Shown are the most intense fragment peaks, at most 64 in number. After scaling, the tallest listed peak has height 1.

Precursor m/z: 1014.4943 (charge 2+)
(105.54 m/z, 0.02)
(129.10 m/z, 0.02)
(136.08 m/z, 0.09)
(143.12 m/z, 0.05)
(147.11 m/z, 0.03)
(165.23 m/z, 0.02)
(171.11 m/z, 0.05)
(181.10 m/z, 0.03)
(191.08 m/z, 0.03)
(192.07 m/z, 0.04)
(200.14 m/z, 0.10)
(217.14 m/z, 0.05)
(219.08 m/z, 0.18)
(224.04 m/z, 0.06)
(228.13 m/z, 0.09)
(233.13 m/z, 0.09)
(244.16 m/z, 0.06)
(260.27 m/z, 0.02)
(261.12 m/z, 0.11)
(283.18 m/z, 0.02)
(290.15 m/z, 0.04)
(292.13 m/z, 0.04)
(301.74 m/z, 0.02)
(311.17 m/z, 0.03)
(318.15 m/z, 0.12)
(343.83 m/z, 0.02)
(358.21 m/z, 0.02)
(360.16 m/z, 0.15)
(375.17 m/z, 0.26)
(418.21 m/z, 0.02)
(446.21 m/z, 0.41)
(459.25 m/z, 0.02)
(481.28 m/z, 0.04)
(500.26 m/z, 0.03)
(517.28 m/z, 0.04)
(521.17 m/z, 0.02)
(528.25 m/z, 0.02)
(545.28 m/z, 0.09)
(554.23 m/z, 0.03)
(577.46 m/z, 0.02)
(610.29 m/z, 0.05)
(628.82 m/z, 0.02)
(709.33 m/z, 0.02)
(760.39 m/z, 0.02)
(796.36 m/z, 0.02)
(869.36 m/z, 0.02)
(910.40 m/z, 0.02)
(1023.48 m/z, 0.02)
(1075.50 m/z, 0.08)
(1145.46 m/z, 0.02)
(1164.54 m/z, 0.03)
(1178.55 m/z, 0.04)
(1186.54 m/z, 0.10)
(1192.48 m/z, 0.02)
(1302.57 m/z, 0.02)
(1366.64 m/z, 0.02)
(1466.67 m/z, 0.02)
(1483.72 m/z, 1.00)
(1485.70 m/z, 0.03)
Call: NIM[+15.9949]AVPTVYLNGESFGSGR
Est. probability: 99%
Elemental formula: C88H138N24O29S | Calculated mass: 2026.9782 Da | Share of listed intensity explained: 72% | Bonds covered: 9 of 18 | Observed mass: 2026.974 Da
Interpreted peaks:
(105.54 m/z, 0.02) "?"
(129.10 m/z, 0.02) "?"
(136.08 m/z, 0.09) "Imm-Y"
(143.12 m/z, 0.05) "internal AV-CO"
(147.11 m/z, 0.03) "?"
(165.23 m/z, 0.02) "?"
(171.11 m/z, 0.05) "internal AV"
(181.10 m/z, 0.03) "?"
(191.08 m/z, 0.03) "internal M[+15.9949]A-CO"
(192.07 m/z, 0.04) "?"
(200.14 m/z, 0.10) "a2"
(217.14 m/z, 0.05) "?"
(219.08 m/z, 0.18) "internal M[+15.9949]A"
(224.04 m/z, 0.06) "?"
(228.13 m/z, 0.09) "b2"
(233.13 m/z, 0.09) "?"
(244.16 m/z, 0.06) "?"
(260.27 m/z, 0.02) "?"
(261.12 m/z, 0.11) "internal IM[+15.9949]"
(283.18 m/z, 0.02) "?"
(290.15 m/z, 0.04) "?"
(292.13 m/z, 0.04) "internal SFG"
(301.74 m/z, 0.02) "?"
(311.17 m/z, 0.03) "b3-CH4SO"
(318.15 m/z, 0.12) "internal M[+15.9949]AV"
(343.83 m/z, 0.02) "?"
(358.21 m/z, 0.02) "?"
(360.16 m/z, 0.15) "?"
(375.17 m/z, 0.26) "b3"
(418.21 m/z, 0.02) "a4"
(446.21 m/z, 0.41) "b4"
(459.25 m/z, 0.02) "?"
(481.28 m/z, 0.04) "b5-CH4SO"
(500.26 m/z, 0.03) "?"
(517.28 m/z, 0.04) "a5"
(521.17 m/z, 0.02) "?"
(528.25 m/z, 0.02) "b5-NH3"
(545.28 m/z, 0.09) "b5"
(554.23 m/z, 0.03) "?"
(577.46 m/z, 0.02) "?"
(610.29 m/z, 0.05) "y6"
(628.82 m/z, 0.02) "?"
(709.33 m/z, 0.02) "?"
(760.39 m/z, 0.02) "?"
(796.36 m/z, 0.02) "y8"
(869.36 m/z, 0.02) "?"
(910.40 m/z, 0.02) "y9"
(1023.48 m/z, 0.02) "y10"
(1075.50 m/z, 0.08) "?"
(1145.46 m/z, 0.02) "?"
(1164.54 m/z, 0.03) "?"
(1178.55 m/z, 0.04) "?"
(1186.54 m/z, 0.10) "y11"
(1192.48 m/z, 0.02) "?"
(1302.57 m/z, 0.02) "?"
(1366.64 m/z, 0.02) "?"
(1466.67 m/z, 0.02) "?"
(1483.72 m/z, 1.00) "y14"
(1485.70 m/z, 0.03) "?"

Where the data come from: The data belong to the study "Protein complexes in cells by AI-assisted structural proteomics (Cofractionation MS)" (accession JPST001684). This sample is of Bacillus subtilis subsp. subtilis str. 168 origin. Recorded for this sample: strain: 168. The digestion used trypsin. Source instrument: Q Exactive.